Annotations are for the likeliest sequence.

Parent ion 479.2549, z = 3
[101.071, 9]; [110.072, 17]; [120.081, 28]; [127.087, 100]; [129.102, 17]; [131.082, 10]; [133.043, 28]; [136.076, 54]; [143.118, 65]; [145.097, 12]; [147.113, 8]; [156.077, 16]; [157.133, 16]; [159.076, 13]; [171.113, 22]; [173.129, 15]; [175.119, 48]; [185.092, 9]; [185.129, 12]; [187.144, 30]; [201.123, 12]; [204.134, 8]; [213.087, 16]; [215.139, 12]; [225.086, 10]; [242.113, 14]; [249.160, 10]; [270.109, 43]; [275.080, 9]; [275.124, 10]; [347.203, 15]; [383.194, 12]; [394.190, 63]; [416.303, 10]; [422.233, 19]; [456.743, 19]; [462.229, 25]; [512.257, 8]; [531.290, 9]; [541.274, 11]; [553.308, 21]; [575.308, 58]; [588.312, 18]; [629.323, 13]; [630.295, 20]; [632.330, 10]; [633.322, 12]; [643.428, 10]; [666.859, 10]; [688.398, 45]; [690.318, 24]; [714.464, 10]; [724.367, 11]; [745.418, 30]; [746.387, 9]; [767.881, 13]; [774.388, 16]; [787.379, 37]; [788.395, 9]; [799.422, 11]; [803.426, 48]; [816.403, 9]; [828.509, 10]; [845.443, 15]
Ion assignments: 175.119 = y1; 416.303 = y3; 643.428 = y5; 714.464 = y6; 828.509 = y7; 553.308 = y10^2+; 633.322 = y11^2+; 171.113 = b2; 143.118 = a2; 133.043 = imm C(cam); 136.076 = imm Y
Sequence: GLC[Carbamidomethyl]GGYNANIIKR (near certain)
Calculated mass: 1434.7402 Da | Mass error: +1.9 ppm | Matched intensity: 22% | Neutral mass: 1434.743 Da

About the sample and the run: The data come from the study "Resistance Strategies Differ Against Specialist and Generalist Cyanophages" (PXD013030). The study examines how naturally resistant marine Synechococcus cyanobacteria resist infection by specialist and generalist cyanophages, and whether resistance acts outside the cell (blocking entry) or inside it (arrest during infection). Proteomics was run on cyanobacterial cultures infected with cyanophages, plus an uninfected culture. The proteins had been digested by trypsin. The spectra come from Q Exactive, and fragmentation was by HCD.